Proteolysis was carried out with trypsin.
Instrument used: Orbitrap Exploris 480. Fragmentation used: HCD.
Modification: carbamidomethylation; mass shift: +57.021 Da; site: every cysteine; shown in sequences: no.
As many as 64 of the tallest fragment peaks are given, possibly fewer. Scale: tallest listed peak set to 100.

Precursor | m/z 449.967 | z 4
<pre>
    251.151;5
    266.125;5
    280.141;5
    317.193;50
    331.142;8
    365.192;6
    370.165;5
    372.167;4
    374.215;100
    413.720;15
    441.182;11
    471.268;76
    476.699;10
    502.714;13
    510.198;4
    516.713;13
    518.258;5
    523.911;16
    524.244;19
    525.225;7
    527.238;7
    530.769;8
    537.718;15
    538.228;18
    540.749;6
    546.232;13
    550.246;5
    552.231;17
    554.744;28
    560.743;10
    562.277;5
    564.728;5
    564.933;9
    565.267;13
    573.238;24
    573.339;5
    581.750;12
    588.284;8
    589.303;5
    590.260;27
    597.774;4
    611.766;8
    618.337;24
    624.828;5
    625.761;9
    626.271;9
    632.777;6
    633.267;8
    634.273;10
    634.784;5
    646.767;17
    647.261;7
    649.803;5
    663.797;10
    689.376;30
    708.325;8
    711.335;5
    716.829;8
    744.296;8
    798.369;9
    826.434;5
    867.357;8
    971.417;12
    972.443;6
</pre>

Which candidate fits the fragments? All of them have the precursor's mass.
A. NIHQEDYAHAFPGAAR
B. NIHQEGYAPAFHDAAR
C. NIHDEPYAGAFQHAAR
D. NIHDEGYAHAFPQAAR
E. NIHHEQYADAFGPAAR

A (NIHQEDYAHAFPGAAR).

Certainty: almost certain, 99%
Annotated peaks: int(IH) = 251.151; int(HQ) = 266.125; int(AHA) = 280.141; y3 = 317.193; b3 = 365.192; b9+++ = 370.165; int(YAH) = 372.167; y4 = 374.215; y8++ = 413.720; y5 = 471.268; int(HQED) = 510.198; y14+++ = 523.911; y14+++ isotope = 524.244; y10++ = 530.769; b9-NH3++ = 546.232; b9++ = 554.744; b10-NH3++ = 581.750; y11++ = 588.284; b10++ = 590.260; y6 = 618.337; b11++ = 663.797; y7 = 689.376; y13-NH3++ = 708.325; y13++ = 716.829; y8 = 826.434; b8 = 971.417